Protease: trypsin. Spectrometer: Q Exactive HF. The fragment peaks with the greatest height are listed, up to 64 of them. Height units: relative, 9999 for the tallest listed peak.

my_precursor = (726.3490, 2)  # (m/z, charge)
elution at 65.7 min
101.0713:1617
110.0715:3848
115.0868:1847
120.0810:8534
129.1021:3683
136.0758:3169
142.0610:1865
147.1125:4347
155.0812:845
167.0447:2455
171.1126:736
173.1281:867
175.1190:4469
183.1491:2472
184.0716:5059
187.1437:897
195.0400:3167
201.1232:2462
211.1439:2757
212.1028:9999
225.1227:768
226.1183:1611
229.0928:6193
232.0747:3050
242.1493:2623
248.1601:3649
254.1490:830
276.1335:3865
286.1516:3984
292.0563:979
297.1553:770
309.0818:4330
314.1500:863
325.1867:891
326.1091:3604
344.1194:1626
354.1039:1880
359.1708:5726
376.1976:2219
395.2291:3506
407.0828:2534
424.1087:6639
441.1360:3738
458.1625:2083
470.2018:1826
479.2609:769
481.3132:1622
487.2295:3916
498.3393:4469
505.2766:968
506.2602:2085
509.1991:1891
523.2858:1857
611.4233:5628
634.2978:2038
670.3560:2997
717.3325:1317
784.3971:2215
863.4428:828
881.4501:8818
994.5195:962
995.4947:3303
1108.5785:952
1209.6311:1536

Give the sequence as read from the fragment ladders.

The neutral mass calculated from the precursor m/z 726.3490 and charge 2+ is 1450.683 Da.

y series read C-terminus first; origin at water plus a proton (19.018):
y1 147.1125: +128.0947 = K
y2 248.1601: +101.0476 = T
y3 395.2291: +147.0690 = F
y4 523.2858: +128.0567 = Q
y5 670.3560: +147.0702 = F
y6 784.3971: +114.0411 = N
y7 881.4501: +97.0530 = P
Whole peptide (MH+) minus the last y ion: 570.24 = a gap that this step does not resolve

Reading from the N-terminal end, the b series starts at a proton (1.007):
b2 229.0928: +228.0855 = tentatively M + P, or N + N, order unknown
b4 458.1625: +229.0697 = tentatively D + N, order unknown

Between the cleavages of b 458.1625 and y 881.4501, by the precursor mass: 113.09 = L/I

These steps get as far as <228.0855><229.0697>LPNFQFTK, leaving the gaps open. L stands for leucine or isoleucine, which have the same mass.

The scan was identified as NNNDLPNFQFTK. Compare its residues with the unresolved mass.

228.0855 = NN (calculated 228.086)
229.0697 = ND (calculated 229.070)
Its calculated mass is 1450.684 Da, and the precursor gives 1450.683.

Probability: 0.98
Annotated peaks: 101.07: imm Q; 120.08: imm F; 129.10: y1-18; 147.11: y1; 229.09: b2; 248.16: y2; 325.19: LPN internal; 326.11: b3-17; 344.12: NND internal; 359.17: PNF internal; 395.23: y3; 441.14: b4-17; 458.16: b4; 487.23: PNFQ internal; 505.28: y4-18; 506.26: y4-17; 523.29: y4; 634.30: PNFQF internal; 670.36: y5; 784.40: y6; 863.44: y7-18; 881.45: y7